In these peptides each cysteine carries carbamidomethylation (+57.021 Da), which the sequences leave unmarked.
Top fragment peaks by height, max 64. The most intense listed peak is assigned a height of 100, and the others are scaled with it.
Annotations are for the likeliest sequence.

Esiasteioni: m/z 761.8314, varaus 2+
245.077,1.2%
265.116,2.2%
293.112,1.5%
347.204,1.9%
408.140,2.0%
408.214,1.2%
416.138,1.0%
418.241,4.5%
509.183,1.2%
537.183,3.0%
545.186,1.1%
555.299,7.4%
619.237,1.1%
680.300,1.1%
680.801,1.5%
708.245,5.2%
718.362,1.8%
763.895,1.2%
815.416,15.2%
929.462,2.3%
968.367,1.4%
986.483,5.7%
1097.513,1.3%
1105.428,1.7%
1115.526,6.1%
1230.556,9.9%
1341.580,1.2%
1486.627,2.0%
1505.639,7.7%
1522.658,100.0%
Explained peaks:
347.20,y3
418.24,y4
555.30,y5
718.36,y6
815.42,y7
408.21,y7^2
929.46,y8
986.48,y9
1115.53,y10
1230.56,y11
680.30,y12^2
293.11,b2
408.14,b3
537.18,b4
708.25,b6
968.37,b8
1105.43,b9
1097.51,y10-H2O
1341.58,y12-H2O
265.12,a2
1522.66,precursor
680.80,y12^2 M+1
Best candidate: YEDEGNPYHATAR
Chance of being right: 99%
Mods: none
Formula: C65H91N19O24
Bonds covered: 10 of 12
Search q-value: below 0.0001
Source protein: Methylcrotonyl-CoA carboxylase carboxyl transferase subunit (CCNA_02252, A0A0H3CBL1)
Protein positions: 480-492
Species: Caulobacter vibrioides
Precursor neutral mass: 1521.648 Da
Order taken from the database: T11-R13

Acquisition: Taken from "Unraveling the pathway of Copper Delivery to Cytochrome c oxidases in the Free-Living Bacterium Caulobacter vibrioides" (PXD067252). The biological material was derived from Caulobacter vibrioides NA1000. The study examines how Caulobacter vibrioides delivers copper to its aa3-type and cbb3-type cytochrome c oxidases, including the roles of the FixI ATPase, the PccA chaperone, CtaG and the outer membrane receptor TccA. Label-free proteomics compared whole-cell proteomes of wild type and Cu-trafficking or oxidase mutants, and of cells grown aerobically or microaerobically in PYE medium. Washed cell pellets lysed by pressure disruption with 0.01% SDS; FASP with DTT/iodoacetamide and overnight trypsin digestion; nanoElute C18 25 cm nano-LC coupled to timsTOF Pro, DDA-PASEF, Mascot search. Conditions of this sample: strain: NA1000; material: whole cells. The digestion used trypsin. The experiment used timsTOF Pro as its mass spectrometer.